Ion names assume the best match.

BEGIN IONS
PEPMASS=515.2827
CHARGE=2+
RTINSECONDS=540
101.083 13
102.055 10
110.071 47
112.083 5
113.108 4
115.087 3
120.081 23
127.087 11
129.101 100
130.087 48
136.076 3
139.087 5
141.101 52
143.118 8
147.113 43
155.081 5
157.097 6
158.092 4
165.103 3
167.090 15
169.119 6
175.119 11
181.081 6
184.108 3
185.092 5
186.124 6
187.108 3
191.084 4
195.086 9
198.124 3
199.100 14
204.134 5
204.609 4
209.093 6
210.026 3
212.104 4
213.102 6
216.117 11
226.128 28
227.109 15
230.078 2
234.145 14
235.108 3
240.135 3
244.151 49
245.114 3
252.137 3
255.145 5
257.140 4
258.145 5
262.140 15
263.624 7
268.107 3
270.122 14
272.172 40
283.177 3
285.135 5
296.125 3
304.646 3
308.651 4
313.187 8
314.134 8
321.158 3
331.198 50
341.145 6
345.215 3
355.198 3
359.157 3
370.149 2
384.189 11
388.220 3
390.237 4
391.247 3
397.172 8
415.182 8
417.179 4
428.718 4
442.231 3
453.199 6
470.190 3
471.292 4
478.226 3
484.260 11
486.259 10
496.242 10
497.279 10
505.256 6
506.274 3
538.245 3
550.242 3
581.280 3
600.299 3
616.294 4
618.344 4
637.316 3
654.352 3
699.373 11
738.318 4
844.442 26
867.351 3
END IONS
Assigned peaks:
* 102.055 = Imm-E
* 129.101 = y1-18
* 130.087 = y1-17
* 147.113 = y1
* 186.124 = b1
* 234.145 = y2
* 283.177 = b2
* 296.125 = int PES-18
* 313.187 = y3-18
* 314.134 = int PES
* 331.198 = y3
* 415.182 = int PEST
* 442.231 = b8^2+
* 506.274 = precursor-18^2+
* 600.299 = b5
* 618.344 = y6
* 699.373 = b6
* 844.442 = y8
Hits:
1. [Carbamidomethyl]-KPESTVPSK (55%)
2. K[Carbamidomethyl]PESTVPSK (30%)
Localization is not certain.
Measured neutral mass: 1028.551 Da

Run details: The sample was sourced from Homo sapiens. Conditions of this sample: strain: U2OS; material: cells; genotype: stable expression of 3xFlag-tagged C3orf33; treatment: anti-Flag affinity purification; medium: DMEM high glucose with 10% FBS; extract: anti-Flag bead eluate (3xFlag peptide competition). Protease for the digest: trypsin. Instrument = Q Exactive.